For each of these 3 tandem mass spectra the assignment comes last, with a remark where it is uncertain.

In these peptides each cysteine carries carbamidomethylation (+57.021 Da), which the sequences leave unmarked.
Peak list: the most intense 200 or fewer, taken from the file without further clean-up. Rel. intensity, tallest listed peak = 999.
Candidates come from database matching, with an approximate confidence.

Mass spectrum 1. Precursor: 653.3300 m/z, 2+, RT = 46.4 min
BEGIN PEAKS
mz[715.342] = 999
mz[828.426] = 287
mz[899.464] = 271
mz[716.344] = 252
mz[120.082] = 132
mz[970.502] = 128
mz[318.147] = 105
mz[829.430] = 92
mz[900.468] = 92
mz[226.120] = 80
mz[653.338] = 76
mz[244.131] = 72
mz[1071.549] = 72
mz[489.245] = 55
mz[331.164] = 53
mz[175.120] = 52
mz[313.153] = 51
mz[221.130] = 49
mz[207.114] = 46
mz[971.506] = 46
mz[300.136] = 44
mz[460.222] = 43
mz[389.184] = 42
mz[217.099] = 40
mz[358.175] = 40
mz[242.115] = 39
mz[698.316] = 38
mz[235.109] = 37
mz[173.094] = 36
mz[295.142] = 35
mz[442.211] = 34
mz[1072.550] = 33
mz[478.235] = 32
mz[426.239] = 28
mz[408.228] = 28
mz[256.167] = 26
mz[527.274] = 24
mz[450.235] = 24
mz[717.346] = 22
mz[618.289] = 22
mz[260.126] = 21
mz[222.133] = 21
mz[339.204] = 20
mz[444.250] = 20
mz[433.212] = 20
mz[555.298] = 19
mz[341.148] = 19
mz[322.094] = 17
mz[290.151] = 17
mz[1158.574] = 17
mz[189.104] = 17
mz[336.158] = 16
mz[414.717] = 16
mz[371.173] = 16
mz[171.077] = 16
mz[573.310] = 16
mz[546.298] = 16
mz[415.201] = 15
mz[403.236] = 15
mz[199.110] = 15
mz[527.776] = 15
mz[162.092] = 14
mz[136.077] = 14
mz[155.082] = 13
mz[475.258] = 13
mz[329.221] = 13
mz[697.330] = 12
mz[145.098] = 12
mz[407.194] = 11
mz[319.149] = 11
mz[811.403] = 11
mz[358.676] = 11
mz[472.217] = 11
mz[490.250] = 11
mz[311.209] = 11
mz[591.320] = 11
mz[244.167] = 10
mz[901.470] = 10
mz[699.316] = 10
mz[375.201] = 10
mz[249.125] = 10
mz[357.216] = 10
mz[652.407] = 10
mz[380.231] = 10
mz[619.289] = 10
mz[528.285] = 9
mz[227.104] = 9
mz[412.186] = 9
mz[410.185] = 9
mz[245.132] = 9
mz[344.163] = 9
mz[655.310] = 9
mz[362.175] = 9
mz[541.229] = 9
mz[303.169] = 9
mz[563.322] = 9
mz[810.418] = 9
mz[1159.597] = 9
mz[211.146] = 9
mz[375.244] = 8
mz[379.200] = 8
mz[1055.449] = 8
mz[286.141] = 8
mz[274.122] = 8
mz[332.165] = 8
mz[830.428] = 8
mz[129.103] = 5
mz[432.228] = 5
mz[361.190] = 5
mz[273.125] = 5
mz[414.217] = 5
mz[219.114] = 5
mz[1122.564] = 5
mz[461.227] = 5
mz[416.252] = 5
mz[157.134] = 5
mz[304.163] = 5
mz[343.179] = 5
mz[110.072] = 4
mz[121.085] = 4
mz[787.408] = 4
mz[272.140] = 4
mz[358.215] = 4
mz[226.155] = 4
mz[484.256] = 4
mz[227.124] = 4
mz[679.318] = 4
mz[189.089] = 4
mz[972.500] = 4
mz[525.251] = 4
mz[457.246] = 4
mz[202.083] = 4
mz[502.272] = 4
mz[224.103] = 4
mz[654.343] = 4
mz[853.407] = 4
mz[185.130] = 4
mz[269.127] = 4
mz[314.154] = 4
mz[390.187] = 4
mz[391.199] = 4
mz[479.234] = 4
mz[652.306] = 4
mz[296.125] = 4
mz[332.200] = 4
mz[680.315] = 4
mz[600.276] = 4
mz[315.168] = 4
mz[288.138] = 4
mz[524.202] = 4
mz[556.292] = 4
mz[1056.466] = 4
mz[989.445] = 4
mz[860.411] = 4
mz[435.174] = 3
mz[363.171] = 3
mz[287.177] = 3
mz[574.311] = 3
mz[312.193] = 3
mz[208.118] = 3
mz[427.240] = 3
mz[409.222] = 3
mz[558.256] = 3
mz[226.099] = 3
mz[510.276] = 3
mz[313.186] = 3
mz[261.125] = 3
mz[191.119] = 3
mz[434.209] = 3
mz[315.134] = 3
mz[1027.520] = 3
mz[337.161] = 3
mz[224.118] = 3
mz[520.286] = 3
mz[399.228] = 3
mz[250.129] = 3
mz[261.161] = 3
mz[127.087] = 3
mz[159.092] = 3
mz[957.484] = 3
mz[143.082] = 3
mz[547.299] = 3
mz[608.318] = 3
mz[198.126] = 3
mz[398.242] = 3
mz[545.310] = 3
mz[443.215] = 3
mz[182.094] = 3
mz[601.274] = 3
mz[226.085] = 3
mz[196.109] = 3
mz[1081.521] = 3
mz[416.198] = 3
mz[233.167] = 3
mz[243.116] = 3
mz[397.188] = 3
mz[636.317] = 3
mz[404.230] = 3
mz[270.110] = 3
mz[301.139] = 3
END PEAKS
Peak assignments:
* 175.120 = y1
* 304.163 = y2
* 375.201 = y3
* 489.245 = y4
* 618.289 = y5
* 715.342 = y6
* 358.175 = y6^2
* 828.426 = y7
* 414.717 = y7^2
* 899.464 = y8
* 450.235 = y8^2
* 970.502 = y9
* 1071.549 = y10
* 1158.574 = y11
* 235.109 = b2
* 336.158 = b3
* 407.194 = b4
* 478.235 = b5
* 591.320 = b6
* 472.217 = y4-NH3
* 600.276 = y5-H2O
* 697.330 = y6-H2O
* 698.316 = y6-NH3
* 810.418 = y7-H2O
* 811.403 = y7-NH3
* 527.274 = y10-H2O^2
* 217.099 = b2-H2O
* 318.147 = b3-H2O
* 389.184 = b4-H2O
* 460.222 = b5-H2O
* 573.310 = b6-H2O
* 207.114 = a2
* 379.200 = a4
* 563.322 = a6
* 143.082 = int(AA)
* 145.098 = int(TA-CO)
* 155.082 = int(TA-H2O)
* 157.134 = int(AL-CO)
* 171.077 = int(ST-H2O)
* 173.094 = int(TA)
* 185.130 = int(AL)
* 189.089 = int(ST)
* 199.110 = int(PE-CO)
* 211.146 = int(LP)
* 226.120 = int(TAA-H2O)
* 227.104 = int(PE)
* 242.115 = int(STA-H2O)
* 244.131 = int(TAA)
* 256.167 = int(AAL)
* 260.126 = int(STA)
* 315.134 = int(ENA)
* 331.164 = int(STAA)
* 341.148 = int(PEN)
* 357.216 = int(TAAL)
* 412.186 = int(PENA)
* 541.229 = int(PENAE)
* 120.082 = imm(F)
* 121.085 = imm(F) iso1
* 208.118 = a2 iso1
* 227.124 = int(TAA-H2O) iso1
* 243.116 = int(STA-H2O) iso1
* 245.132 = int(TAA) iso1
* 319.149 = b3-H2O iso1
* 332.165 = int(STAA) iso1
* 337.161 = b3 iso1
* 358.676 = y6^2 iso1
* 390.187 = b4-H2O iso1
* 461.227 = b5-H2O iso1
* 479.234 = b5 iso1
* 490.250 = y4 iso1
* 527.776 = y10-H2O^2 iso1
* 574.311 = b6-H2O iso1
* 601.274 = y5-H2O iso1
* 619.289 = y5 iso1
* 699.316 = y6-NH3 iso1
* 716.344 = y6 iso1
* 717.346 = y6 iso2
* 829.430 = y7 iso1
* 830.428 = y7 iso2
* 900.468 = y8 iso1
* 901.470 = y8 iso2
* 971.506 = y9 iso1
* 1072.550 = y10 iso1
Peptide candidates:
1. FSTAALPENAER | very high, 99%
Calculated mass: 1304.6361 Da
Precursor error: +7.2 ppm
Cleavages seen: 11 of 11

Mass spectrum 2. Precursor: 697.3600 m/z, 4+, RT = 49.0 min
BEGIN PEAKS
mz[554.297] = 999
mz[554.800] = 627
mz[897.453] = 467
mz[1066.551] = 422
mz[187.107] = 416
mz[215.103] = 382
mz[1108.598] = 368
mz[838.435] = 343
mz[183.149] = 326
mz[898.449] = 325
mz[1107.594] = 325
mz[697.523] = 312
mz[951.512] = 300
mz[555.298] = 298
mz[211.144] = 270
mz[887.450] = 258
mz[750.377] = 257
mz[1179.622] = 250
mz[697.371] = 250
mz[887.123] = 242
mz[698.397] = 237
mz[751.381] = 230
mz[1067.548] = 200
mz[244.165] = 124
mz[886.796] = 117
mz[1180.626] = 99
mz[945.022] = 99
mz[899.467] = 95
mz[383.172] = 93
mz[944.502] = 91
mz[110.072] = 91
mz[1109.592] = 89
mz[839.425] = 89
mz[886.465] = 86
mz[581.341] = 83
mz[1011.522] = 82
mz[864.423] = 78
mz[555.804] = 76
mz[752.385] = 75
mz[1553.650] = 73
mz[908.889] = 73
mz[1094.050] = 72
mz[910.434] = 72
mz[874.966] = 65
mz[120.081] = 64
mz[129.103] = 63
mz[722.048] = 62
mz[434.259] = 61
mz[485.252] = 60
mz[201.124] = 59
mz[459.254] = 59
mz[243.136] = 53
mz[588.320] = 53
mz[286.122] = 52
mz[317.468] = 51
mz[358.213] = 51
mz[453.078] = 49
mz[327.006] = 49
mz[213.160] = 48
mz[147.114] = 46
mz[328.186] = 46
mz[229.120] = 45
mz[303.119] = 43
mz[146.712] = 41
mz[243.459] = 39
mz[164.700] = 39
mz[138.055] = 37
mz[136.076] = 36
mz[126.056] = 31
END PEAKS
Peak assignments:
* 147.114 = y1
* 244.165 = y2
* 459.254 = y4
* 750.377 = y6
* 897.453 = y7
* 1107.594 = y9
* 554.297 = y9^2
* 886.465 = y21^3
* 129.103 = y1-H2O
* 358.213 = int(PLF)
* 120.081 = imm(F)
* 136.076 = imm(Y)
* 554.800 = y9^2 iso1
* 555.298 = y9^2 iso2
* 555.804 = y9^2 iso3
* 751.381 = y6 iso1
* 752.385 = y6 iso2
* 886.796 = y21^3 iso1
* 887.123 = y21^3 iso2
* 887.450 = y21^3 iso3
* 898.449 = y7 iso1
* 1108.598 = y9 iso1
* 1109.592 = y9 iso2
Peptide candidates:
1. ERQ[Deamidated]YRKKCAKCGLPLFYQSQPK | moderate, 65%
2. ERQYRKKCAKCGLPLFYQSQPK isolated at M+1 | very low, 20%

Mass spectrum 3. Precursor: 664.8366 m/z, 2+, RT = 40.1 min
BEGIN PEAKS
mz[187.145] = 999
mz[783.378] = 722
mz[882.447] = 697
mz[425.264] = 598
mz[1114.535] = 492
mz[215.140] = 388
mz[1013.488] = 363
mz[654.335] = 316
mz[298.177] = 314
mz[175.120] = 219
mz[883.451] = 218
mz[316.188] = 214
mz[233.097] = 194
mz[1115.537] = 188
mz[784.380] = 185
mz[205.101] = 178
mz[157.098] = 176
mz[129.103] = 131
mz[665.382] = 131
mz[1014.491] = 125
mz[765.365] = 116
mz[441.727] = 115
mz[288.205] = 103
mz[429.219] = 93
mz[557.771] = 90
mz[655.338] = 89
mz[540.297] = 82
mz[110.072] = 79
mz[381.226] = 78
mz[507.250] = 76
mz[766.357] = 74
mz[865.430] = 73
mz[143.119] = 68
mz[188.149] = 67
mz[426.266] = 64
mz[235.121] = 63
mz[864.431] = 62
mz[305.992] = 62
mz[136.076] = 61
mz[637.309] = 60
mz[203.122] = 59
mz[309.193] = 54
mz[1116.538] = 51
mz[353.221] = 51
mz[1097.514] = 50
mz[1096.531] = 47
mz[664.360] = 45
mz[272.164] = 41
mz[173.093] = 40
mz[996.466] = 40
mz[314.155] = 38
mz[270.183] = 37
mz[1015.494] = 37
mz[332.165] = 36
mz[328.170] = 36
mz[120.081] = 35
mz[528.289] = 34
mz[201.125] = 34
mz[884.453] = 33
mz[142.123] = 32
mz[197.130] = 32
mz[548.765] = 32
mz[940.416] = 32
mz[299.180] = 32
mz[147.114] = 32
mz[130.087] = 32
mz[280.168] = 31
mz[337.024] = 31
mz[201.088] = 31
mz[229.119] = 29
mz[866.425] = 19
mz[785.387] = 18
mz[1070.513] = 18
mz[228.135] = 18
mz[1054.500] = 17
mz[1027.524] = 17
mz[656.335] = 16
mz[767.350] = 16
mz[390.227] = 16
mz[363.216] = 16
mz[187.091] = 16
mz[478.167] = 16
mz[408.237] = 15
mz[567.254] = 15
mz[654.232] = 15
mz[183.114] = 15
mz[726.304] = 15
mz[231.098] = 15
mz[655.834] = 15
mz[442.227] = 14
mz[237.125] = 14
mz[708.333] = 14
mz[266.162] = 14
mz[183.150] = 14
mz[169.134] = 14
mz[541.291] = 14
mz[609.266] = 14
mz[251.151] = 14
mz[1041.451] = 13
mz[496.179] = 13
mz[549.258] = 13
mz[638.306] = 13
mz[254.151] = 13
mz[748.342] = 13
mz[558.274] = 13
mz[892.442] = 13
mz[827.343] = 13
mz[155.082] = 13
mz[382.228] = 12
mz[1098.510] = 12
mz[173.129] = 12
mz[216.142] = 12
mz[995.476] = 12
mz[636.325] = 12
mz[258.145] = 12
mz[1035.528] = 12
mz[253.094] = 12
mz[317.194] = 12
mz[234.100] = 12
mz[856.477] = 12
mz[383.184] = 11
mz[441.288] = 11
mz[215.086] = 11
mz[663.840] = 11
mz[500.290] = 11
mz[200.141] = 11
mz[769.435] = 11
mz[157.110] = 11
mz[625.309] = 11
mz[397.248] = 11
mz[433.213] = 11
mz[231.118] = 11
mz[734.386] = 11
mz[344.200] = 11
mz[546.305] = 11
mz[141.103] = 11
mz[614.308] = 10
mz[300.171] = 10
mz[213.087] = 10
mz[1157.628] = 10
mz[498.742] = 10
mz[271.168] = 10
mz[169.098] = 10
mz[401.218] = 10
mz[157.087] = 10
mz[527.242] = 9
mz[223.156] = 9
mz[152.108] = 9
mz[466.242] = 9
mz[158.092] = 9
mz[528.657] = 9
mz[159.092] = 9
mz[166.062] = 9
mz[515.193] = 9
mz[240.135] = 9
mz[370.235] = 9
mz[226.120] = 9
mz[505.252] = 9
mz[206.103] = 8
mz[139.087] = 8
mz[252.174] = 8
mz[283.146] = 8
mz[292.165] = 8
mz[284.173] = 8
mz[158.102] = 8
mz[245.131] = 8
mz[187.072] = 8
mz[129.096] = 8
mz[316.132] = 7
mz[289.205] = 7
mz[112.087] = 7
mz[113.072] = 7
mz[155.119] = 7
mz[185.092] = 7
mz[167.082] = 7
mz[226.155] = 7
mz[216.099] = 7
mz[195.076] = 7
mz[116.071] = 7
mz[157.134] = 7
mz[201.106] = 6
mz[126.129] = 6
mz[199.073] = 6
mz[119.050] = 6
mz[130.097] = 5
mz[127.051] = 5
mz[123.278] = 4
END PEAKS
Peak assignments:
* 175.120 = y1
* 288.205 = y2
* 425.264 = y3
* 540.297 = y4
* 654.335 = y5
* 783.378 = y6
* 882.447 = y7
* 441.727 = y7^2
* 1013.488 = y8
* 507.250 = y8^2
* 1114.535 = y9
* 557.771 = y9^2
* 614.308 = y10^2
* 215.140 = b2
* 316.188 = b3
* 157.110 = y1-H2O
* 158.092 = y1-NH3
* 408.237 = y3-NH3
* 636.325 = y5-H2O
* 637.309 = y5-NH3
* 765.365 = y6-H2O
* 766.357 = y6-NH3
* 383.184 = y6-H2O^2
* 864.431 = y7-H2O
* 433.213 = y7-NH3^2
* 995.476 = y8-H2O
* 996.466 = y8-NH3
* 1096.531 = y9-H2O
* 1097.514 = y9-NH3
* 548.765 = y9-H2O^2
* 549.258 = y9-NH3^2
* 197.130 = b2-H2O
* 298.177 = b3-H2O
* 429.219 = b4-H2O
* 528.289 = b5-H2O
* 187.145 = a2
* 201.125 = int(VE-CO)
* 203.122 = int(MV-CO)
* 205.101 = int(TM-CO)
* 215.086 = int(TM-H2O)
* 223.156 = int(HI-CO)
* 229.119 = int(VE)
* 231.118 = int(MV)
* 233.097 = int(TM)
* 251.151 = int(HI)
* 253.094 = int(DH)
* 314.155 = int(TMV-H2O)
* 332.165 = int(TMV)
* 496.179 = int(ENDH)
* 110.072 = imm(H)
* 112.087 = imm(R-NH3)
* 188.149 = a2 iso1
* 206.103 = int(TM-CO) iso1
* 216.142 = b2 iso1
* 234.100 = int(TM) iso1
* 289.205 = y2 iso1
* 299.180 = b3-H2O iso1
* 317.194 = b3 iso1
* 426.266 = y3 iso1
* 442.227 = y7^2 iso1
* 558.274 = y9^2 iso1
* 655.338 = y5 iso1
* 656.335 = y5 iso2
* 784.380 = y6 iso1
* 785.387 = y6 iso2
* 883.451 = y7 iso1
* 884.453 = y7 iso2
* 1014.491 = y8 iso1
* 1015.494 = y8 iso2
* 1098.510 = y9-NH3 iso1
* 1115.537 = y9 iso1
* 1116.538 = y9 iso2
Peptide candidates:
1. TLTMVENDHIR | very high, 99%
Calculated mass: 1327.6554 Da
Precursor error: +2.4 ppm
Cleavages seen: 10 of 10

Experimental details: Organism: Homo sapiens. These are HCD spectra.